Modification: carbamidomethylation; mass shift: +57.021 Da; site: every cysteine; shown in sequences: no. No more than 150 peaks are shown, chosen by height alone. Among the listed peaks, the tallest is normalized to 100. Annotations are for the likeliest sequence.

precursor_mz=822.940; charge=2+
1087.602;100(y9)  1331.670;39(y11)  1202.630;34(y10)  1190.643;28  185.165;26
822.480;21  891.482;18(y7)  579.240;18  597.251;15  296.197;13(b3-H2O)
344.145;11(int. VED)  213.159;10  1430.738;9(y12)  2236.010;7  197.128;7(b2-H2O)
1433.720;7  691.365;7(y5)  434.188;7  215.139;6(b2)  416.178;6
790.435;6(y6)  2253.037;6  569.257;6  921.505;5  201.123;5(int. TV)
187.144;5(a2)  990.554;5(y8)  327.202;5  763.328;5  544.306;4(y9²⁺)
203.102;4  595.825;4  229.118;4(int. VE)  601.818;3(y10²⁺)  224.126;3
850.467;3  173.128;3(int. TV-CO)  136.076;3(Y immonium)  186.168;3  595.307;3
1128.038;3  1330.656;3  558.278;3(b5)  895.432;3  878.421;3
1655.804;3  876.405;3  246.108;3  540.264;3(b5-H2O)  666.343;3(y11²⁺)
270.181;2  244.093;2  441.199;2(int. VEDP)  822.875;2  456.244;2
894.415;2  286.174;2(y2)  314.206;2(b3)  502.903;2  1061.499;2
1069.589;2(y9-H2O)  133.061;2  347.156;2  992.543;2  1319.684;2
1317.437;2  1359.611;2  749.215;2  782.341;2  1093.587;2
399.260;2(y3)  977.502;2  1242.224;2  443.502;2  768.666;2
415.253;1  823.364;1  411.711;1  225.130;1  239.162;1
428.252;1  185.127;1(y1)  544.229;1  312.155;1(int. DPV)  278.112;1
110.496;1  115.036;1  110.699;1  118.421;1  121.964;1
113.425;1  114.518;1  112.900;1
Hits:
  LTVEDPVTVEYITR(+10.01) | near certain
Modified residues: a heavy SILAC label on R14
Elemental formula: C67[13C]6H119N13[15N]4O25
Theoretical neutral mass: 1643.8646 Da
Matched intensity: 53%
Bonds covered: 11 of 13
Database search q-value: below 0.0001
Precursor neutral mass: 1643.865 Da
Order not shown by the fragments: L1-T2, E10-Y11

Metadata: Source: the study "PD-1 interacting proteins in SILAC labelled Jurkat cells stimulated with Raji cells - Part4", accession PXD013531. Taxon: Homo sapiens. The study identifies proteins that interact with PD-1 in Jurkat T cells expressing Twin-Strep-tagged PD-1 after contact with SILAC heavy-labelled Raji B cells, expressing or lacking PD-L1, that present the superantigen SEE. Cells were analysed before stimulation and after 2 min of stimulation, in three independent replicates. Sample conditions: strain: Jurkat T cells with heavy-labelled Raji B cells; material: PD-1-OST affinity-purified complexes from cell lysate; extract: Strep-Tactin affinity purification. Enzymatic digestion was performed using trypsin. The instrument used was Orbitrap Fusion Lumos. These are deconvoluted peaks, so an ion of higher charge, the precursor included, can appear at its 1+ m/z.